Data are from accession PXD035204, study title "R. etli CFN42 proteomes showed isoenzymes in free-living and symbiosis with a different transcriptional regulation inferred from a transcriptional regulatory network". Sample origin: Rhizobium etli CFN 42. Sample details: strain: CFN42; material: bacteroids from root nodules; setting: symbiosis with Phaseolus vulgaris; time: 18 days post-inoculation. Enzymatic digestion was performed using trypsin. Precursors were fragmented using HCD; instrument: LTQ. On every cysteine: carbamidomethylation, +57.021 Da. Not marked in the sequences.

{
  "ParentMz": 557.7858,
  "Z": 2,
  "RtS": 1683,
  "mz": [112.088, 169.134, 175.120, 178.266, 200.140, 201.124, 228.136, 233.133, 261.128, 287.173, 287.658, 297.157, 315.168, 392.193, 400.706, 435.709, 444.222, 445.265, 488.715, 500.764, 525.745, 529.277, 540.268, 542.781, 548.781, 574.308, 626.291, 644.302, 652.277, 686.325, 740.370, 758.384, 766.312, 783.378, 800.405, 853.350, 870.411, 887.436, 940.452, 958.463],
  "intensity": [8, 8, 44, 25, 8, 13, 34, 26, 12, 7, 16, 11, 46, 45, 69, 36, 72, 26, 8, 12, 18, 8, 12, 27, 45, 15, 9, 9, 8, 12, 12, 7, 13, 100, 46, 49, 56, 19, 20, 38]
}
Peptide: GGISPEENRR
Estimated probability: 99%
Modifications: none
Formula: C44H75N17O17
Share of listed intensity explained: 73%
Bonds covered: 7 of 9
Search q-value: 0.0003
Source protein: Transport secretion system IV, VirB4 protein (virB4a, Q2K2D4)
Residues: 522-531
Organism: Rhizobium etli
Observed mass: 1113.557 Da
Order taken from the database: P5-E6, N8-R9
What each peak is:
- 112.088: immonium R-NH3
- 175.120: y1+
- 200.140: a3+
- 201.124: int IS
- 228.136: b3+
- 287.173: a4+
- 297.157: b4-H2O+
- 315.168: b4+
- 392.193: y6-NH3++
- 400.706: y6++
- 435.709: y7-NH3++
- 444.222: y7++
- 445.265: y3+
- 500.764: y8++
- 529.277: y9++
- 548.781: p-H2O++
- 574.308: y4+
- 626.291: int PEENR
- 686.325: y5-NH3+
- 783.378: y6-NH3+
- 800.405: y6+
- 870.411: y7-NH3+
- 887.436: y7+
- 940.452: b9+